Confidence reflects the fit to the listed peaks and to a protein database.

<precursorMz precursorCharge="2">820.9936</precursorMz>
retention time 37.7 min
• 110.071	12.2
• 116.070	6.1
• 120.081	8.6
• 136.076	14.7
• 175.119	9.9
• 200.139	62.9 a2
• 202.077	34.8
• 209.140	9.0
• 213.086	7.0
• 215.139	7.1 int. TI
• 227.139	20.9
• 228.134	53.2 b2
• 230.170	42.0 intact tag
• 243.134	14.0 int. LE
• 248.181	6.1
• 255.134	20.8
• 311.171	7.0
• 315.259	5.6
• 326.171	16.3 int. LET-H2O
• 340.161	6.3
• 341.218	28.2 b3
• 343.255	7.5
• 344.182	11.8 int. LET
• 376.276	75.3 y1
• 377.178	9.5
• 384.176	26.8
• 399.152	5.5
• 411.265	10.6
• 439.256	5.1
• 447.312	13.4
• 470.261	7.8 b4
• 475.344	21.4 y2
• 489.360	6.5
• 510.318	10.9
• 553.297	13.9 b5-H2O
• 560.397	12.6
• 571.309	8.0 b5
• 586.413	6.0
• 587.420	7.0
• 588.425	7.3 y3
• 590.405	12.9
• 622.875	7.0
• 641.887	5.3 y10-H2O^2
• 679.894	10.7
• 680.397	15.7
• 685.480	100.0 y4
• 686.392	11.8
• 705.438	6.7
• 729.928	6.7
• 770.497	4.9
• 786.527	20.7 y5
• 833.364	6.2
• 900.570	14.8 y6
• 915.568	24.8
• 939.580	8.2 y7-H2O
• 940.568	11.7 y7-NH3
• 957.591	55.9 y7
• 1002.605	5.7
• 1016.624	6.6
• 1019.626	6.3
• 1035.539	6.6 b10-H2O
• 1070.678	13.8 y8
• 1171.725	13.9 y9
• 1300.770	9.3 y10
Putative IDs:
1) NILETIGNTPLVK[TMT6plex]: 0.99
Precursor error: +0.9 ppm
Explained intensity: 60%
Bonds covered: 11 of 12
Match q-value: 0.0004
Residues the ladder does not order: N1-I2

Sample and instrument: The biological source of the sample is Chryseobacterium sp. P567. Sample details: strain: WX1; material: cells; time: 24 h; medium: doxycycline degradation medium. The proteins were cleaved with trypsin. Mass spectrometer: Orbitrap Exploris 480. Fragmentation method: HCD.